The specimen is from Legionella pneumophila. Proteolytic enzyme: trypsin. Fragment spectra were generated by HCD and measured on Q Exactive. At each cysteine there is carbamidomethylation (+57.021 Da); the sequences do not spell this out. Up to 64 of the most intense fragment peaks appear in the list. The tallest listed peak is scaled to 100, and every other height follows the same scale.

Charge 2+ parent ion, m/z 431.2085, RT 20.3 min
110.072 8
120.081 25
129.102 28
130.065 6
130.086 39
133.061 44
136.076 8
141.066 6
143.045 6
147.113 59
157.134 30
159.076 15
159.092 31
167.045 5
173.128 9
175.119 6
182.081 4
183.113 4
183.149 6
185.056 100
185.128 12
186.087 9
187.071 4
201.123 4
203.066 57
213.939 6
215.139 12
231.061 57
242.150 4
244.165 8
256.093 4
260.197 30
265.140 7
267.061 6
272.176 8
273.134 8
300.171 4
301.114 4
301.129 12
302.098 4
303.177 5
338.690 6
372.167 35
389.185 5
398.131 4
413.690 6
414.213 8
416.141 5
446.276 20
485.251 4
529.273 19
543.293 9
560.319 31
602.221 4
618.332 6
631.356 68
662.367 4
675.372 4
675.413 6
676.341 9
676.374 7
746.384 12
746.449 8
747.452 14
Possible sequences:
#1 DDANWIK, secure, 99%
Modified residues: none | Precursor mass error: -0.4 ppm | Explained intensity: 57% | Bond coverage: 6 of 6 | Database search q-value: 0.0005 | From protein: Succinate dehydrogenase flavoprotein subunit (sdhA, A0AAN5KTJ4) | Protein positions: 550-556 | Species: Legionella pneumophila
Matched peaks: 129.10 y1-H2O; 130.09 y1-NH3; 147.11 y1; 159.08 internal DA-CO; 159.09 immonium W; 186.09 internal AN; 187.07 internal DA; 203.07 a2; 231.06 b2; 260.20 y2; 272.18 internal WI-CO; 273.13 internal NW-CO; 300.17 internal WI; 301.11 internal DAN; 301.13 internal NW; 302.10 b3; 372.17 internal ANW; 398.13 b4-H2O; 414.21 internal NWI; 416.14 b4; 446.28 y3; 485.25 internal ANWI; 543.29 y4-NH3; 560.32 y4; 602.22 b5; 631.36 y5; 746.38 y6